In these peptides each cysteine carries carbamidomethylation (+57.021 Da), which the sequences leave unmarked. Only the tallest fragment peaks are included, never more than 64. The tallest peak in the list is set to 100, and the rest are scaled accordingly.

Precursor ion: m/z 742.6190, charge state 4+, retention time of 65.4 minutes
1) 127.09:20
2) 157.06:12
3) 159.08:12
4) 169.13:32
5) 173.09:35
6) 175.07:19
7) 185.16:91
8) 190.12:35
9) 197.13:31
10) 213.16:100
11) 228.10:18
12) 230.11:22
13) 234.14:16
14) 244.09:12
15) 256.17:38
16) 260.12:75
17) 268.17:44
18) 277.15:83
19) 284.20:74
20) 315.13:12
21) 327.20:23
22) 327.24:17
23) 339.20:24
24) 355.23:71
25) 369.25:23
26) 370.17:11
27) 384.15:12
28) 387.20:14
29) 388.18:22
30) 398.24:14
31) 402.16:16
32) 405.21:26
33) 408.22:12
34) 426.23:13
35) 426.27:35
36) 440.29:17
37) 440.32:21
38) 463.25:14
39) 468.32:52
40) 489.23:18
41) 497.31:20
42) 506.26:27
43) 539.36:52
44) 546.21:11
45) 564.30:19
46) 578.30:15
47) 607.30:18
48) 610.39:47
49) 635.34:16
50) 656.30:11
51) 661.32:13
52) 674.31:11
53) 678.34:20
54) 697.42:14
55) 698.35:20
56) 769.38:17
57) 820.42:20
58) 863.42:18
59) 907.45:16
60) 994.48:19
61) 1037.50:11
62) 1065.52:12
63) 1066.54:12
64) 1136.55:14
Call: no confident match

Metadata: The digesting enzyme was trypsin. MS/MS on Orbitrap Exploris 480, fragmentation by HCD.